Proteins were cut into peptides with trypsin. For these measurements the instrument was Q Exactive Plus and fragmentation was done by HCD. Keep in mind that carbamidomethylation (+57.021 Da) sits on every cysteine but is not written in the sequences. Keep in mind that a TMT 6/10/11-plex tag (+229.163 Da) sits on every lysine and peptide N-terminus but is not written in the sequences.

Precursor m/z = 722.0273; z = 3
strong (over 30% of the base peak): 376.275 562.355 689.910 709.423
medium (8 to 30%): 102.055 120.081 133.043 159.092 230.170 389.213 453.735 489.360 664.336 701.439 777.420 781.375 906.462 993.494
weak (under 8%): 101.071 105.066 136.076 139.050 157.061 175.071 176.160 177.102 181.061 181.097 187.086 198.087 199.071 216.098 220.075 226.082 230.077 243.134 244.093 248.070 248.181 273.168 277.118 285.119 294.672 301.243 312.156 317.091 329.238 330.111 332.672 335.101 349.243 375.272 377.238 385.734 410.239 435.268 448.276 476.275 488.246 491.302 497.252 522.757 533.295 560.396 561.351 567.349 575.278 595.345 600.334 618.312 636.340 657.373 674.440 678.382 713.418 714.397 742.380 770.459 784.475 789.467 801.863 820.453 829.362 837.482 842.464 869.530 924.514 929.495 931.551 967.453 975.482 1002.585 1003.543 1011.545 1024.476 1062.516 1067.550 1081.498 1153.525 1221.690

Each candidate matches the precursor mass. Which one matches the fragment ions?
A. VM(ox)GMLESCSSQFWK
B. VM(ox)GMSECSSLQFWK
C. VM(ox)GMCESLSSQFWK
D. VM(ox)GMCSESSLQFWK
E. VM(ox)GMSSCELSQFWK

Option A.

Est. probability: 99%
Explained peaks: 376.275 (y1), 562.355 (y2), 709.423 (y3), 837.482 (y4), 924.514 (y5), 1011.545 (y6), 329.238 (b1), 476.275 (b2), 533.295 (b3), 664.336 (b4), 777.420 (b5), 906.462 (b6), 993.494 (b7), 1153.525 (b8), 273.168 (y2-NH3++), 820.453 (y4-NH3), 600.334 (b4-CH4SO), 713.418 (b5-CH4SO), 842.464 (b6-CH4SO), 929.495 (b7-CH4SO), 975.482 (b7-H2O), 301.243 (a1), 448.276 (a2), 636.340 (a4), 157.061 (int(SS-H2O)), 175.071 (int(SS)), 198.087 (int(SQ-H2O)), 216.098 (int(SQ)), 220.075 (int(SC-CO)), 243.134 (int(LE)), 248.070 (int(SC)), 317.091 (int(SCS-H2O)), 335.101 (int(SCS)), 101.071 (Q immonium), 102.055 (E immonium), 120.081 (F immonium), 133.043 (C(cam) immonium), 159.092 (W immonium), 230.170 (tag ion)
Probable second peptide in the scan: FAFM(ox)PLDK, 2+, precursor 721.91. Ions: 491.302 (y2), 595.345 (b3), 701.439 (y4), 742.380 (b4), 1067.550 (b7)